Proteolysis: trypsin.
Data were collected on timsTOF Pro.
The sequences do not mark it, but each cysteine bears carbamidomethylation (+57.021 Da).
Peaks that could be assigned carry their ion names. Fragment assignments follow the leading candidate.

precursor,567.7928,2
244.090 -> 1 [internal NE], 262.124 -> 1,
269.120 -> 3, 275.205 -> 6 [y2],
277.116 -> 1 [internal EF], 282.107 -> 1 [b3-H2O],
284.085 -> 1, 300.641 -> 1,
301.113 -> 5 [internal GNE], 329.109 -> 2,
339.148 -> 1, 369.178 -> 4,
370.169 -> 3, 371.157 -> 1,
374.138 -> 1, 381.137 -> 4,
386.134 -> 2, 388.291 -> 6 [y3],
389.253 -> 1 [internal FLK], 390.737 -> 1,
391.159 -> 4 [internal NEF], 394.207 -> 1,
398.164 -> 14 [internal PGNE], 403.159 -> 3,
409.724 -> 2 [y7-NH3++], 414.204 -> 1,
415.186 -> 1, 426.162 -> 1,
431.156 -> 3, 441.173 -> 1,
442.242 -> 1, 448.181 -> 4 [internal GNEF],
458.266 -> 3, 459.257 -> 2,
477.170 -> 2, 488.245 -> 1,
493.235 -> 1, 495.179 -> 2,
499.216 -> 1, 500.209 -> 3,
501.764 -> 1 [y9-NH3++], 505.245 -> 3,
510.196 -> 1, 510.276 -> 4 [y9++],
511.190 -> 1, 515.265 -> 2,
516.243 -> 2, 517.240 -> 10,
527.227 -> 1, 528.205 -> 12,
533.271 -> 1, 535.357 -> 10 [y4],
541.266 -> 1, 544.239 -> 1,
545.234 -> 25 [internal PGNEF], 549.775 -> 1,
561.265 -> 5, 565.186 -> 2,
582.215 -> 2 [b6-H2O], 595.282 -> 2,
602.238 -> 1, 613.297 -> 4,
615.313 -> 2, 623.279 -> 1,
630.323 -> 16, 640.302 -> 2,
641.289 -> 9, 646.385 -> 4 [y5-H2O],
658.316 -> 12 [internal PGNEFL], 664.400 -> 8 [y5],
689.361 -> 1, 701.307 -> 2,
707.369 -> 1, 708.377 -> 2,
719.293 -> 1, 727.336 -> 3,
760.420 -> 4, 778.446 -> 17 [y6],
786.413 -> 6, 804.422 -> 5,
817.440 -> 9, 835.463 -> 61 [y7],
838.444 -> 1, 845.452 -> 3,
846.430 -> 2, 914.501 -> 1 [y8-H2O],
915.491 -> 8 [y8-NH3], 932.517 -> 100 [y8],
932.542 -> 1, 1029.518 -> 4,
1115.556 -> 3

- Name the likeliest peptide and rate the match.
  1. DSPGNEFLKK 0.99

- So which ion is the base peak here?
  m/z 932.517 = y8; the last 8 residues (PGNEFLKK), charge 1+.